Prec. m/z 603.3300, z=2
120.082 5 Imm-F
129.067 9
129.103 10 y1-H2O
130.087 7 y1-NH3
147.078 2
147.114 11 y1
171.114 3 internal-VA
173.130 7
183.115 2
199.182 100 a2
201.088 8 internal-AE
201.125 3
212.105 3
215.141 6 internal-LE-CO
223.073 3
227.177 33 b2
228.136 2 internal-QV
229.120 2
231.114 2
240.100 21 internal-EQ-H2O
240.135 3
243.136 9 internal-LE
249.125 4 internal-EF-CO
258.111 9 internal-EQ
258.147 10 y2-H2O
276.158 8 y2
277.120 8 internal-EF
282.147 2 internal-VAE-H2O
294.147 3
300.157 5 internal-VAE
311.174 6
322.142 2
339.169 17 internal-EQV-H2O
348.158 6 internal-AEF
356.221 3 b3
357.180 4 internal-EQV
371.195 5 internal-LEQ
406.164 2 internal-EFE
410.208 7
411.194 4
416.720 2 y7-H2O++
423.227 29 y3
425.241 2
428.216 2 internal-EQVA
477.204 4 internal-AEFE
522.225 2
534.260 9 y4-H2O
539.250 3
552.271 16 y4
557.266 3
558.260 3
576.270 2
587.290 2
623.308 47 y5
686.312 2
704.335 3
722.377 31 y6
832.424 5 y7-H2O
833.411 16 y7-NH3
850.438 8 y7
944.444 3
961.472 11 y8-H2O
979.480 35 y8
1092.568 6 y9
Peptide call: LLEQVAEFEK
Estimated probability: 0.99
Alternative assignments: none found
Molecular formula: C55H88N12O18
Monoisotopic mass: 1204.6340 Da
Mass error: +9.5 ppm
Explained intensity: 86%
Measured neutral mass: 1204.645 Da
Residues whose order the peaks leave open: none

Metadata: Source species: Homo sapiens. The technique used to fragment the peptides was HCD.